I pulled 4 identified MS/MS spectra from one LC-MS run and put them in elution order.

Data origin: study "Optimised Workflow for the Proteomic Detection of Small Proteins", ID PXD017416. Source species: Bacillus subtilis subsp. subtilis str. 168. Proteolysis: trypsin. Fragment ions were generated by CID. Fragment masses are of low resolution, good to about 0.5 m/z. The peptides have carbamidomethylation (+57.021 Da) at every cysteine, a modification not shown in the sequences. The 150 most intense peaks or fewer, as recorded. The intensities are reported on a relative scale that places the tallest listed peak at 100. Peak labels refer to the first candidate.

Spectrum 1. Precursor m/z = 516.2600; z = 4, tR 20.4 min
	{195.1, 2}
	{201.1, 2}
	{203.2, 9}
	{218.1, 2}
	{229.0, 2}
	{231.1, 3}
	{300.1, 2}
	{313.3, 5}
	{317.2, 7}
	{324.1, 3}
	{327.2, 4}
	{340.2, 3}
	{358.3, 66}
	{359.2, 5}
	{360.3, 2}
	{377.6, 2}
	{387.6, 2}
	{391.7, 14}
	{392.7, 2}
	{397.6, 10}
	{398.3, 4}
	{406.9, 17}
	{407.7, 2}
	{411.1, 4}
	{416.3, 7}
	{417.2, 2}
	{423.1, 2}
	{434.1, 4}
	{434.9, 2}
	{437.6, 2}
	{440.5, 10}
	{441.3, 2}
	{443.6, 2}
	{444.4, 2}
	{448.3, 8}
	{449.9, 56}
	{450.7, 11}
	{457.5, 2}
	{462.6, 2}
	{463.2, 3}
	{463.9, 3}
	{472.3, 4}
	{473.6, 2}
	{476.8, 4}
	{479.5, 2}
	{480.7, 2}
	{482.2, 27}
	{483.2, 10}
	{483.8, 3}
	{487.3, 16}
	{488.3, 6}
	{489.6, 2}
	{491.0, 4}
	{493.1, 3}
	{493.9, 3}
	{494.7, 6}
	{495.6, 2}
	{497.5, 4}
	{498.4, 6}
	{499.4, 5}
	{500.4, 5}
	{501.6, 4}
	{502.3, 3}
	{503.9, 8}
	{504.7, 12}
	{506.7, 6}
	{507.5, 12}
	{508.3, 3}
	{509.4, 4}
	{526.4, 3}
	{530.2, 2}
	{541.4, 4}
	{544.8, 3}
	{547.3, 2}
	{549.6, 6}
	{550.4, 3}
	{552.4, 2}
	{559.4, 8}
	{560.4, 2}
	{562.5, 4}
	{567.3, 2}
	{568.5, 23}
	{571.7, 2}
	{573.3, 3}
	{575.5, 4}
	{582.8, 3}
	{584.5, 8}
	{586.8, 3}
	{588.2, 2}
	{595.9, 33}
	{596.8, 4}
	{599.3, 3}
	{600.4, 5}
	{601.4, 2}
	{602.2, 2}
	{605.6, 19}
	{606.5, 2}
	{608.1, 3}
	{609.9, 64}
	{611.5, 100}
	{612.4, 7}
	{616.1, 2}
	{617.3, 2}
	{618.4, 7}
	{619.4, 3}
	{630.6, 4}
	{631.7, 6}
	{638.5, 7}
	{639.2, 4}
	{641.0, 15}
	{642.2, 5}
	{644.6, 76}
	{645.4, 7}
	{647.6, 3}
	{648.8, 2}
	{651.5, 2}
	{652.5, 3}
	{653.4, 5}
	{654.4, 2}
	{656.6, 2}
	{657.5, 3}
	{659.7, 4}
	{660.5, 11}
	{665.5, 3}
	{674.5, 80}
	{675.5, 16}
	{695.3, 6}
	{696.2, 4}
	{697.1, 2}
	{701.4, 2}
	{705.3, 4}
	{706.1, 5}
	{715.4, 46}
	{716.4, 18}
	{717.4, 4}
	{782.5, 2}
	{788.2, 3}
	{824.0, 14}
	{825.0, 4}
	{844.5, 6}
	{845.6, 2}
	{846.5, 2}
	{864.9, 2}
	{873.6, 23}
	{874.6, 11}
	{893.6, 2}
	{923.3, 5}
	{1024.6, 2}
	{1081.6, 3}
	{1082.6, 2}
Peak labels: 317.2 = y3 +VAK, 416.3 = y4 +V, 487.3 = y5 +A, 618.4 = y6 +M, 715.4 = y7 +P, 358.3 = y7++, 844.5 = y8 +E, 641.0 = y12++, 568.5 = y15+++ +RHE, 611.5 = y16+++ +E, 644.6 = y17+++ +V, 231.1 = b2 +MV, 653.4 = b5 +ERH, 782.5 = b6 +E, 391.7 = b6++, 448.3 = b7++ +I, 1081.6 = b9 +EG, 609.9 = b10++ +H, 406.9 = b10+++, 674.5 = b11++ +E, 449.9 = b11+++, 824.0 = b14++ +PMA, 873.6 = b15++ +V, 203.2 = a2, 482.2 = y9-H2O++ or b12+++, 417.2 = y4 13C, 488.3 = y5 13C, 619.4 = y6 13C, 654.4 = b5 13C, 716.4 = y7 13C, 845.6 = y8 13C, 1082.6 = b9 13C
Proposed peptides: {"MVERHEIEGHEPMAVVAK": 0.99}
Calculated monoisotopic mass: 2061.0136 Da | Mass error: -1.3 ppm | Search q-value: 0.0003 | Precursor neutral mass: 2061.011 Da

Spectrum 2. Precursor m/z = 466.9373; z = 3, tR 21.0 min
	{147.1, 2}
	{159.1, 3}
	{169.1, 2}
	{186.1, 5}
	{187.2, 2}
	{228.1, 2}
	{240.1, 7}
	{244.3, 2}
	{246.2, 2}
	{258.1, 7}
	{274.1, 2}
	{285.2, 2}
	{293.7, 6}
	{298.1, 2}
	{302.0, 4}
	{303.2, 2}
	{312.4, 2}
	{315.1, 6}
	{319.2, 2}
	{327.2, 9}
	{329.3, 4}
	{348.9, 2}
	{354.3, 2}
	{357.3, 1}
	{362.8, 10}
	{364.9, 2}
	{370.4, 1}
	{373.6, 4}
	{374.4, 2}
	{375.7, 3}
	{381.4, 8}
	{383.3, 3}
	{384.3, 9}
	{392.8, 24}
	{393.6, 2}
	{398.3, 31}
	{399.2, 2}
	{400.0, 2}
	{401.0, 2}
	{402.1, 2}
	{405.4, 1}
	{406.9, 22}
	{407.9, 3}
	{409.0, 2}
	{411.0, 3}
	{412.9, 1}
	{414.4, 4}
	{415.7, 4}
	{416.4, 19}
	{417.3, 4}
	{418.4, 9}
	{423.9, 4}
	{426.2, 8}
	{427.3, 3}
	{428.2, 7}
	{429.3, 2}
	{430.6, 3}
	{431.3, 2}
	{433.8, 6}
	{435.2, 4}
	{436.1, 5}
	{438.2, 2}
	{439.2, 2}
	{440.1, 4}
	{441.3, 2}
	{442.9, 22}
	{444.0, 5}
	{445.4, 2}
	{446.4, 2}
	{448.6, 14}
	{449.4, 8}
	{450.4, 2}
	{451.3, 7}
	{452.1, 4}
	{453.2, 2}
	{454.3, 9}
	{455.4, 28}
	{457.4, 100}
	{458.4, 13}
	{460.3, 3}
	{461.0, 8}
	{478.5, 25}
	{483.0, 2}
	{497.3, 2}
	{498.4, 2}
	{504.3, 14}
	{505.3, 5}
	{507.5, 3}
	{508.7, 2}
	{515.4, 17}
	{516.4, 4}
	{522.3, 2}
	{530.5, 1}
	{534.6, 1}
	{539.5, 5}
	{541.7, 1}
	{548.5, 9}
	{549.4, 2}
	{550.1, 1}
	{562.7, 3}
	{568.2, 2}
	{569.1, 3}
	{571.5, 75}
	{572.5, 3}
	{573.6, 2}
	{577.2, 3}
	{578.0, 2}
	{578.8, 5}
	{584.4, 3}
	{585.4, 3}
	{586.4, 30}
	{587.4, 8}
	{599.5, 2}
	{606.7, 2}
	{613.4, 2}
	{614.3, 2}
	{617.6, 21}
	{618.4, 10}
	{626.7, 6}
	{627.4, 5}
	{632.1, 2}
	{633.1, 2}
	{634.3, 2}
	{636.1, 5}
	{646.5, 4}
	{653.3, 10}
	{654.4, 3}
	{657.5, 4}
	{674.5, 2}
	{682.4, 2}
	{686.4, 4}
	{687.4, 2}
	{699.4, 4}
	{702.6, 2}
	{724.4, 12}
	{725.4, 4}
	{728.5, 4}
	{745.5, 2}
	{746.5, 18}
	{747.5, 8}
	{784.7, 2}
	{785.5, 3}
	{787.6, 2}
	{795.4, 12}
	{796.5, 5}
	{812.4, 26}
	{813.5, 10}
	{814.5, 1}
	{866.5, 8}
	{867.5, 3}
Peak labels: 416.4 = y3 +LRK, 515.4 = y4 +V, 586.4 = y5 +A, 657.5 = y6 +A, 728.5 = y7 +A, 478.5 = y9++ +AR, 571.5 = y10++ +W, 653.3 = b5-H2O, 724.4 = b6-H2O, 362.8 = b6-H2O++, 866.5 = b8-H2O, 398.3 = y3-H2O or b7-H2O++, 442.9 = b8++ or y8++, 159.1 = immonium W, 417.3 = y3 13C, 516.4 = y4 13C, 587.4 = y5 13C
Proposed peptides: {"EQWARAAAVLRK": 0.99}
Calculated monoisotopic mass: 1397.7892 Da | Mass error: +0.6 ppm | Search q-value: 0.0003 | Precursor neutral mass: 1397.790 Da

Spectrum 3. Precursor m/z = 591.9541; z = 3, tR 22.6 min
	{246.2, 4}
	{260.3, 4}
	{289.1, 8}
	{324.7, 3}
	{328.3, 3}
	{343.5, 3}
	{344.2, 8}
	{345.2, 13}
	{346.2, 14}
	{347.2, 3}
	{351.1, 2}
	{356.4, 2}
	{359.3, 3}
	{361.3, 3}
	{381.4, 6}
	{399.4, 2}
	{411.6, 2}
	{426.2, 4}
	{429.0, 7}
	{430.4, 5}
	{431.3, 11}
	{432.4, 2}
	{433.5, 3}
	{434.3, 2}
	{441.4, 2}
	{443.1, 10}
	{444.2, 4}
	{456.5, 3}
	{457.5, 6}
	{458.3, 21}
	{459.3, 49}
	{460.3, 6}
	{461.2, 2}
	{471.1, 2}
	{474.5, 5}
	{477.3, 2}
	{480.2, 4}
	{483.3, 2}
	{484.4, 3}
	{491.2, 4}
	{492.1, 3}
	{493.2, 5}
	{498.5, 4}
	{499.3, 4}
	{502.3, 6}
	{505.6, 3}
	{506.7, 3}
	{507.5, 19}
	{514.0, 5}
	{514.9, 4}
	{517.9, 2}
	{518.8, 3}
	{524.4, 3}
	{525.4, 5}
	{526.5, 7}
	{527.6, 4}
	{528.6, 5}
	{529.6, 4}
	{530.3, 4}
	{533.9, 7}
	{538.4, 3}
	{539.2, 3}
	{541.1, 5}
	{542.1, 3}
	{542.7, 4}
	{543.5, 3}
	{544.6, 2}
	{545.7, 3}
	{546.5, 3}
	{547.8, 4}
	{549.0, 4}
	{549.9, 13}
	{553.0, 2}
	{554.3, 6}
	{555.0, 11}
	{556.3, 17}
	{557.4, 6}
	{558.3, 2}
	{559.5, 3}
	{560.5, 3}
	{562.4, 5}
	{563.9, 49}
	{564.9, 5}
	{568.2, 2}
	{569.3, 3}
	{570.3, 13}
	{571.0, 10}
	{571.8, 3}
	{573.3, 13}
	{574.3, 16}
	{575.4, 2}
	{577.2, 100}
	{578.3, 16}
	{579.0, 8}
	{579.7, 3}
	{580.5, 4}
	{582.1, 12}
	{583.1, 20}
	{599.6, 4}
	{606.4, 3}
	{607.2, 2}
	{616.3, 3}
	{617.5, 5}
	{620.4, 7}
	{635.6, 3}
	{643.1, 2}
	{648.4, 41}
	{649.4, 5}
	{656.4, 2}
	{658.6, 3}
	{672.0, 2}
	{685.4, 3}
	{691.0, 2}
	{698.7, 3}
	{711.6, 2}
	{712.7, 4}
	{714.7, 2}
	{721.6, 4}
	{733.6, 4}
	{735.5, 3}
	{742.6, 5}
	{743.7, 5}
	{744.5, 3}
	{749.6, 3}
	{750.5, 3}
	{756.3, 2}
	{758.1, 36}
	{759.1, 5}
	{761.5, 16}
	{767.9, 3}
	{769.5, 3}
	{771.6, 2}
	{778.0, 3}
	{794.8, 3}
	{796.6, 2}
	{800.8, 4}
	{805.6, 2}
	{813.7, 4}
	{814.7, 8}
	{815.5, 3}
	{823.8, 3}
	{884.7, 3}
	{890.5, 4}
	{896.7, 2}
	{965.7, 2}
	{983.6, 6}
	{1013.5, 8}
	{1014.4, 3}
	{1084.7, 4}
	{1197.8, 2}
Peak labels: 480.2 = y4, 577.2 = y5 +P, 648.4 = y6 +A, 761.5 = y7 +I, 890.5 = y8 +E, 443.1 = b7++, 1013.5 = b8 +E, 507.5 = b8++, 563.9 = b9++ +I, 555.0 = b9-H2O++, 578.3 = y5 13C, 649.4 = y6 13C, 1014.4 = b8 13C
Proposed peptides: {"SQRVSYYEIAPEGM(ox)K": 0.99}
Calculated monoisotopic mass: 1772.8403 Da | Mass error: +0.1 ppm | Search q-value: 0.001 | Precursor neutral mass: 1772.840 Da

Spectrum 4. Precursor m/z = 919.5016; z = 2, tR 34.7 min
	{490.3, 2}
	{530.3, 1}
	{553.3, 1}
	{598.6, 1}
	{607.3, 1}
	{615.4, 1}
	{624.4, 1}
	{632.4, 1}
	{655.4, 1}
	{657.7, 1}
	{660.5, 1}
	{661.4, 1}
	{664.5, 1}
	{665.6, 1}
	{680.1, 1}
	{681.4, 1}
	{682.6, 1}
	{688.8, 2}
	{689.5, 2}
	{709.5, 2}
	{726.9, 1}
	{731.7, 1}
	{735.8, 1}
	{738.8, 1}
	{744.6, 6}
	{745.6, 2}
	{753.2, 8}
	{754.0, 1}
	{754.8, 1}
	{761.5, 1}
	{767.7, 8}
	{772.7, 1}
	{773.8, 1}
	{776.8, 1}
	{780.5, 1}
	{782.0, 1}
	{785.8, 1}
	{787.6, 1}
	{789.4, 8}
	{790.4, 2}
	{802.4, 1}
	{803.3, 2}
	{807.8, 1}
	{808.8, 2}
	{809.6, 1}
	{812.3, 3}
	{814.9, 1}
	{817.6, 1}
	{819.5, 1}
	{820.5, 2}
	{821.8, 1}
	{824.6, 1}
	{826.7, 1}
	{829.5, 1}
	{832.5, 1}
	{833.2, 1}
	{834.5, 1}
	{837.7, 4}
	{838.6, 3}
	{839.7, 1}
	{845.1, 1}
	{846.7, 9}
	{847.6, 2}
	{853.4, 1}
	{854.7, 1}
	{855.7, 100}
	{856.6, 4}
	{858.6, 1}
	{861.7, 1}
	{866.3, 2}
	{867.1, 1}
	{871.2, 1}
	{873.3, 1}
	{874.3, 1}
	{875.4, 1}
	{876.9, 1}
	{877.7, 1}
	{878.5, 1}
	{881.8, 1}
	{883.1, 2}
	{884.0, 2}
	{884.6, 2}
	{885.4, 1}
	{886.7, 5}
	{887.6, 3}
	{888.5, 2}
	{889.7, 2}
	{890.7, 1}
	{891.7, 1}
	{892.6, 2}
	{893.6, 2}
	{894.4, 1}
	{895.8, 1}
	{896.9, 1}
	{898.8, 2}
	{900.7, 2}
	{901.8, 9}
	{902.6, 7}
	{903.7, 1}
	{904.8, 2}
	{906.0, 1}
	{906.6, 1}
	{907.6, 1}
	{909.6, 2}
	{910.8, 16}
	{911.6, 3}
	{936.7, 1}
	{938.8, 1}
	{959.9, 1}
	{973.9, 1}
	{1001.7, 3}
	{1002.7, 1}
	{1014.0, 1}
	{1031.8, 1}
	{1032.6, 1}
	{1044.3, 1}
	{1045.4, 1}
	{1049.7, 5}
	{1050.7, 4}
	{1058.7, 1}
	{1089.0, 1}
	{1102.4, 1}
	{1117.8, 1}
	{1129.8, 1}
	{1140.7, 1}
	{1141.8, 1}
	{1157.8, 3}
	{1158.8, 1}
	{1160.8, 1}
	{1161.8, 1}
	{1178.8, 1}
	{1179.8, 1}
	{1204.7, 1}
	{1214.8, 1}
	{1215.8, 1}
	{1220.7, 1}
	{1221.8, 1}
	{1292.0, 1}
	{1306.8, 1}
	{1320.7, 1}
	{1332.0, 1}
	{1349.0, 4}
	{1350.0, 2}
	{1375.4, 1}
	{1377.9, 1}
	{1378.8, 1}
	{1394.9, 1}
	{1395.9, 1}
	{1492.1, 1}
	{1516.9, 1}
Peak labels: 1049.7 = y10, 1349.0 = y13 +GLE, 753.2 = y14++ +R, 789.4 = b7, 1001.7 = b9 +LV, 1157.8 = b11 +GV, 767.7 = b14++ +GYR, 846.7 = b16++ +AS, 884.6 = b8-H2O, 910.8 = precursor-H2O++, 790.4 = b7 13C, 885.4 = b8-H2O 13C, 1002.7 = b9 13C, 1050.7 = y10 13C, 1158.8 = b11 13C, 1350.0 = y13 13C
Proposed peptides: {"GFERGLELVGVGYRASK": 0.99}
Calculated monoisotopic mass: 1836.9846 Da | Mass error: +2.2 ppm | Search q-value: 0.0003 | Precursor neutral mass: 1836.989 Da